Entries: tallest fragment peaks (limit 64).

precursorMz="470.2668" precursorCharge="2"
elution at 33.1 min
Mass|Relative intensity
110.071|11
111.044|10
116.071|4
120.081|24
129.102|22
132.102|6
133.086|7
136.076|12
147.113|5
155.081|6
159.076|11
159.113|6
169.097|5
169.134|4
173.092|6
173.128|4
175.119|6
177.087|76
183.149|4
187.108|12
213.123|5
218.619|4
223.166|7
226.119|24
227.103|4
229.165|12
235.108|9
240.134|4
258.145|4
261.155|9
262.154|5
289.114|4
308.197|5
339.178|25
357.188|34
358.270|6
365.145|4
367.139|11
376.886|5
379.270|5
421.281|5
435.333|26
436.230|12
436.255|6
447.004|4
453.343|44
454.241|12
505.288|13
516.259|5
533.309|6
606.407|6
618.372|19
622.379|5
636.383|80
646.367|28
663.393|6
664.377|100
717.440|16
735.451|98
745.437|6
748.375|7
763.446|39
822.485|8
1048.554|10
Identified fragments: y2 +SA at 177.09, b3 +EAR at 357.19, b4 +P at 454.24, b6 +PL at 664.38, b7 +V at 763.45, y2-H2O at 159.08, y3-H2O at 258.15, b3-H2O at 339.18, b4-H2O at 436.23, b4-H2O^2 at 218.62, b6-H2O at 646.37, b7-H2O at 745.44, a2 at 173.09, a6 at 636.38, a7 at 735.45, PPL internal at 308.20
Peptide: EARPPLVSA
Probability correct: 98%
Share of listed intensity explained: 55%
Cleavages seen: 4 of 8
Protein: NEDD4-binding protein 2-like 2 (N4BP2L2, Q92802)

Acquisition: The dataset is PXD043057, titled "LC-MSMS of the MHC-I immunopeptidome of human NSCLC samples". This one is from Homo sapiens. Sample conditions: material: lung tumor tissue; clinical group: non-small cell lung carcinoma; extract: MHC class I immunoprecipitation (W6/32), eluted peptides. Digestion: none; peptides measured without protease treatment. The experiment used orbitrap as its mass spectrometer.